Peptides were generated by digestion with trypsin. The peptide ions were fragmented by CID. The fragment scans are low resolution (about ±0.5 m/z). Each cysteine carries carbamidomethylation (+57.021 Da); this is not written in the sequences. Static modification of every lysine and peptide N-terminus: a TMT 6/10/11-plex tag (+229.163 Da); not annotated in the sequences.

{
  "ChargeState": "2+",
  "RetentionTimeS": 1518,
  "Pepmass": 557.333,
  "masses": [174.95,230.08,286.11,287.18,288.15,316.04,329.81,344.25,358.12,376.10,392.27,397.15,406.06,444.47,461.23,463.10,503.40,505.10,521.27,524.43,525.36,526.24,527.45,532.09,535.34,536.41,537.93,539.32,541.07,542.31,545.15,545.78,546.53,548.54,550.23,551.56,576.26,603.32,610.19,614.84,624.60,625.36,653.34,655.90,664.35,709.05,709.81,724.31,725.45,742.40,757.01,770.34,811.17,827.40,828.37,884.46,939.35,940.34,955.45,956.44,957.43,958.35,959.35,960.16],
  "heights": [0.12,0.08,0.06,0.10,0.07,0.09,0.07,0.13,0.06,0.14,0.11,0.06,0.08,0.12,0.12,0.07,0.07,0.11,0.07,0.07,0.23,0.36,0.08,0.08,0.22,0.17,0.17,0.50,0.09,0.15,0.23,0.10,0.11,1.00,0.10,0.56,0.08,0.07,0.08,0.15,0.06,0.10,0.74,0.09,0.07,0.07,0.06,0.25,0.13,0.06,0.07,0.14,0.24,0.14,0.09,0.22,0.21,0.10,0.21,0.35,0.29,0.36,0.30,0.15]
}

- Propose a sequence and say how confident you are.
  GGPLVASQR (prob. 98%)

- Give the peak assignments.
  {"174.95": "y1 +R", "461.23": "y4 +ASQ", "770.34": "y7 +PLV", "827.40": "y8 +G", "287.18": "b1 +G", "344.25": "b2 +G", "653.34": "b5 +PLV", "724.31": "b6 +A", "939.35": "b8 +SQ", "286.11": "y2-NH3", "316.04": "a2", "625.36": "a5", "548.54": "p-H2O²⁺", "725.45": "b6 iso1", "828.37": "y8 iso1", "940.34": "b8 iso1"}

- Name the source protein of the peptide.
  Ubiquinone biosynthesis monooxygenase COQ6, mitochondrial (Coq6, Q8R1S0, Mus musculus), residues 26 to 34.

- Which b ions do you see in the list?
  b1, b2, b5, b6 and b8.

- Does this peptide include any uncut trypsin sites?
  Zero missed sites.

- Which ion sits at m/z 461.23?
  The peak at m/z 461.23 is y4: the last 4 residues (ASQR), charge 1+.